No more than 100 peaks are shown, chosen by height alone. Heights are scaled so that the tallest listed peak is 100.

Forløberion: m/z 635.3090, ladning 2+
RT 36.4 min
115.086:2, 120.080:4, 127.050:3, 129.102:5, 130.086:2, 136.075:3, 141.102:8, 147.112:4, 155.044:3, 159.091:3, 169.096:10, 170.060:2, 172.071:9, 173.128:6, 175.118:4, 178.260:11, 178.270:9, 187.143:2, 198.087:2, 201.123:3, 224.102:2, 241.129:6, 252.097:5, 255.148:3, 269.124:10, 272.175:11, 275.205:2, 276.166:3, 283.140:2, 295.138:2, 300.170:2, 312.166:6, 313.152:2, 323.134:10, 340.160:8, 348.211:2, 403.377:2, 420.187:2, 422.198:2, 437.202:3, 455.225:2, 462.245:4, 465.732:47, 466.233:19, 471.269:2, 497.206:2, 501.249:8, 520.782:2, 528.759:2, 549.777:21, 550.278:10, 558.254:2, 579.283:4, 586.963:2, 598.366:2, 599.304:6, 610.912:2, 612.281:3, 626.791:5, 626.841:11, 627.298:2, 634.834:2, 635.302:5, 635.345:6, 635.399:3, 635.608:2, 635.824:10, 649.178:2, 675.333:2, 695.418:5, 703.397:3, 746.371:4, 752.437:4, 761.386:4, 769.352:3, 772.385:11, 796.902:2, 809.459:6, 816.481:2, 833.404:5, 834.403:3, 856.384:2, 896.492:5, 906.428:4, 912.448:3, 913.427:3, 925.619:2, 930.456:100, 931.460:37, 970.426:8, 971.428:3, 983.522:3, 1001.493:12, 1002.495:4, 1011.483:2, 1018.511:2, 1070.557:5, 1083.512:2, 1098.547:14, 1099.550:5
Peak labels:
175.118  y1 +R
276.166  y2 +T
462.245  y3 +W
599.304  y4 +H
746.371  y5 +F
833.404  y6 +S
930.456  y7 +P
465.732  y7++
1001.493  y8 +A
501.249  y8++
1098.547  y9 +P
549.777  y9++
172.071  b2 +GN
269.124  b3 +P
340.160  b4 +A
912.448  y7-H2O
913.427  y7-NH3
155.044  b2-NH3
252.097  b3-NH3
323.134  b4-NH3
420.187  b5-NH3
241.129  a3
312.166  a4
626.791  p-NH3++
141.102  internal PA-CO
169.096  internal PA
283.140  internal NPA
120.080  imm F
159.091  imm W
466.233  y7++ isotope
550.278  y9++ isotope
627.298  p-NH3++ isotope
834.403  y6 isotope
931.460  y7 isotope
1002.495  y8 isotope
1099.550  y9 isotope
Hits:
  GNPAPSFHWTR | almost certain
Modified residues: none
Elemental formula: C58H80N18O15
Explained intensity: 64%
Bond coverage: 9 of 10
Precursor neutral mass: 1268.603 Da
Order not fixed by the main ion series: G1-N2

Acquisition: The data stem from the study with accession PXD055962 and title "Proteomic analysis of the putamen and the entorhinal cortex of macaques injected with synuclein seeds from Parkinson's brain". Baboons were injected in the striatum with small or large alpha-synuclein proteopathic seeds purified from Parkinson's disease brains to study prion-like spreading in primates. Proteomics of the putamen (local) and entorhinal cortex (distant) was performed to assess temporal and spatial responses to seed injection. The sample: organism: Papio (baboon). Digestion protease: trypsin. The instrument was Orbitrap Fusion Lumos, and the fragmentation method was HCD.